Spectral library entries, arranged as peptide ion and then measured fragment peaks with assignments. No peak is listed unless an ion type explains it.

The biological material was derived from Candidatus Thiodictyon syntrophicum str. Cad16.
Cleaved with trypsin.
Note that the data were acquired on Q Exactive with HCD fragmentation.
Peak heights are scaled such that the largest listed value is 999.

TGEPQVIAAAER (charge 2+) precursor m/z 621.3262
630.36 999 y6
226.12 941 int. PQ
954.54 765 y9
729.43 639 y7
517.27 589 y5
477.77 495 y9²⁺
325.19 277 int. PQV
175.12 275 y1
159.08 161 b2
857.49 157 y8
446.24 116 y4
198.12 101 int. PQ-CO
469.26 99 y9-NH3²⁺
288.12 78 b3
Probability: 0.99

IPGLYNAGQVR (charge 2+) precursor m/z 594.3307
537.79 999 y10²⁺
977.51 669 y9
807.41 381 y7
268.16 337 b3
644.35 319 y6
155.08 275 int. PG
459.27 219 y4
175.12 99 y1
530.30 98 y5
183.15 82 a2
920.50 82 y8
211.14 53 b2
136.08 45 Imm-Y
158.09 44 y1-NH3
Probability: 0.99

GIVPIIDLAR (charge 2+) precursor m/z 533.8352
797.49 999 y7
587.35 623 y5
399.25 340 y7²⁺
183.15 295 int. PI-CO
171.11 290 b2
700.43 230 y6
143.12 230 a2
359.24 201 y3
211.14 193 int. PI
474.27 145 y4
175.12 98 y1
270.18 77 b3
439.25 50 int. PIID
896.55 44 y8
246.15 22 y2
Probability: 0.99